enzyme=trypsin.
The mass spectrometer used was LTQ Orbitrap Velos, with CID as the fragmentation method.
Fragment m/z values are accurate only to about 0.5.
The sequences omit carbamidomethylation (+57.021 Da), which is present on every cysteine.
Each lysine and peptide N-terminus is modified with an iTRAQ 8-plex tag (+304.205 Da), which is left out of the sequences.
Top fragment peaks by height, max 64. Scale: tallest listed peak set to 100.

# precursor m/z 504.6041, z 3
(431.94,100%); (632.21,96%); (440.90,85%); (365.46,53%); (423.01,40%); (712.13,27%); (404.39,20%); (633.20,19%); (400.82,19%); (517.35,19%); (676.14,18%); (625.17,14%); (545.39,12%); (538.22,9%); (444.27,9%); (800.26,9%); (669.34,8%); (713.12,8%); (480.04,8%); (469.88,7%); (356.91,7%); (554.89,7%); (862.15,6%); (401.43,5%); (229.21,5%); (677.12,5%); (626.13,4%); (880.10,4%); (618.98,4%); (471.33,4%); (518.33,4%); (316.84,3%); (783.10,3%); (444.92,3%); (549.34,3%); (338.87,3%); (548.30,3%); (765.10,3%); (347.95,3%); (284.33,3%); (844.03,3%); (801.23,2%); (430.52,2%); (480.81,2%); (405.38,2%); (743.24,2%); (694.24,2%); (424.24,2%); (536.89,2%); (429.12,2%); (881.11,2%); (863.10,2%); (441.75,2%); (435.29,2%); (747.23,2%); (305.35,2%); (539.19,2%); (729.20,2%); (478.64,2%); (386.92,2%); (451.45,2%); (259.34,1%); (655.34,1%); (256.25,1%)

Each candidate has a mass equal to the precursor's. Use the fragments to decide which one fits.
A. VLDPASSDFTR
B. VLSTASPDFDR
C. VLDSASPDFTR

Option A, VLDPASSDFTR. Per candidate, the matched b and y ions number 14 for A, 4 for B and 8 for C.

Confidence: almost certain
Fragment assignments: 423.01 y3; 538.22 y4; 625.17 y5; 712.13 y6; 783.10 y7; 440.90 y8^2; 404.39 b1; 517.35 b2; 632.21 b3; 800.26 b5; 400.82 b5^2; 444.27 b6^2; 545.39 b8^2; 669.34 b10^2; 405.38 b1 M+1; 518.33 b2 M+1; 539.19 y4 M+1; 626.13 y5 M+1; 633.20 b3 M+1; 713.12 y6 M+1; 801.23 b5 M+1